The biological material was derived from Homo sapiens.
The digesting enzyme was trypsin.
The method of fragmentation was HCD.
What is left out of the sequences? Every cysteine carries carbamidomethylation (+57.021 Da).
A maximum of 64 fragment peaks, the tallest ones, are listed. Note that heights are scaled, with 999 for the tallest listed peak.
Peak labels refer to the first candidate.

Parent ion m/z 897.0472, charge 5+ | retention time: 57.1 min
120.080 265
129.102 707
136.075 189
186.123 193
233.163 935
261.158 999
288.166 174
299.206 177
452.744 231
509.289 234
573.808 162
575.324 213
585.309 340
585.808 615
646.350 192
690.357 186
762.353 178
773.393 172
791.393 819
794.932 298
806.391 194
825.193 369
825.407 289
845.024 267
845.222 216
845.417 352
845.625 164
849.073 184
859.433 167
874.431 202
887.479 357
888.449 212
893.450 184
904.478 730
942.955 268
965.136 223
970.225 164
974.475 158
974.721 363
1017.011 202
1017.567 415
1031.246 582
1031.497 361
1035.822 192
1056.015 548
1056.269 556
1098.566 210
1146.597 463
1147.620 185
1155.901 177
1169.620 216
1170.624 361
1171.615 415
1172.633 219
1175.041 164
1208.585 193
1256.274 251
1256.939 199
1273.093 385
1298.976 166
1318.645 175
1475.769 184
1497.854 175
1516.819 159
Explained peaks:
575.32: y5
288.17: y5²⁺
690.36: y6
791.39: y7
904.48: y8
452.74: y8²⁺
1017.57: y9
509.29: y9²⁺
1146.60: y10
573.81: y10²⁺
1475.77: y13
794.93: y14²⁺
887.48: y16²⁺
646.35: y17³⁺
1171.62: y20²⁺
1256.27: y31³⁺
1298.98: y32³⁺
845.02: y36⁵⁺
874.43: y37⁵⁺
261.16: b2
1318.65: b12
1208.59: b20²⁺
1273.09: b21²⁺
849.07: b21³⁺
965.14: b24³⁺
129.10: y1-H2O
186.12: y2-H2O
773.39: y7-H2O
233.16: a2
893.45: parent-H2O⁵⁺
299.21: internal GIK
120.08: imm F
136.08: imm Y
845.22: y36⁵⁺ 13C
845.42: y36⁵⁺ 13C2
845.63: y36⁵⁺ 13C3
Candidate: LFVGGIKEDTEEHHLRDYFEEYGKIDTIEIITDRQSGK
How sure: probable
Modifications: none; Molecular formula: C199H306N52O66; Intensity explained: 60%; Bonds covered: 17 of 37; Source protein: Heterogeneous nuclear ribonucleoproteins A2/B1 (HNRNPA2B1, P22626); Observed mass: 4480.200 Da